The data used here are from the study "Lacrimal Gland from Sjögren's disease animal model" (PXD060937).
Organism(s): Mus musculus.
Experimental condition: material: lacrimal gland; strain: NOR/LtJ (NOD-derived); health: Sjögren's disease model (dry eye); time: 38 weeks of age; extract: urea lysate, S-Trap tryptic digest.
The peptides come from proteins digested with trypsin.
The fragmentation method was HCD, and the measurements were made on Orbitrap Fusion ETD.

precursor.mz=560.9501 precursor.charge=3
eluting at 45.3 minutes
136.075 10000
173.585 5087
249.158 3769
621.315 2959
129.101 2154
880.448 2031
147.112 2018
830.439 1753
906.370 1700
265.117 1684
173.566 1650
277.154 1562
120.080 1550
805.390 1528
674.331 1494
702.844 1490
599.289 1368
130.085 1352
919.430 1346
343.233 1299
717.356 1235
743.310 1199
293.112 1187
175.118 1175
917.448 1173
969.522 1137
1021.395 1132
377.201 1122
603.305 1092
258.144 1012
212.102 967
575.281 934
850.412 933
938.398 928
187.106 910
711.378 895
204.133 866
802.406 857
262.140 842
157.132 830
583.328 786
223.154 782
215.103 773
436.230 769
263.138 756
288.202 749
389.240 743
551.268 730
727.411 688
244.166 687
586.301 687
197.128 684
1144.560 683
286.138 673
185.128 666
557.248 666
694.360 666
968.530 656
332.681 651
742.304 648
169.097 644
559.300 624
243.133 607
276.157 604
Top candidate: YLYPNIDKDHAFGK
Probability correct: 99%
Lower-ranked matches: nothing close
Chemical formula: C79H113N19O22
Precursor mass error: -1.4 ppm
Backbone bonds with an ion: 9 of 13
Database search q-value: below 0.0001
Species: Mus musculus
Observed mass: 1679.828 Da
Residues whose order the peaks leave open: Y1-L2, N5-I6, H10-F12
Peaks accounted for: 120.080 imm(F); 129.101 y1-H2O; 130.085 y1-NH3; 136.075 imm(Y); 147.112 y1; 187.106 y2-NH3; 204.133 y2; 249.158 a2; 277.154 b2; 559.300 y5; 621.315 y11(2+); 674.331 y6; 702.844 y12(2+); 802.406 y7; 917.448 y8; 1144.560 y10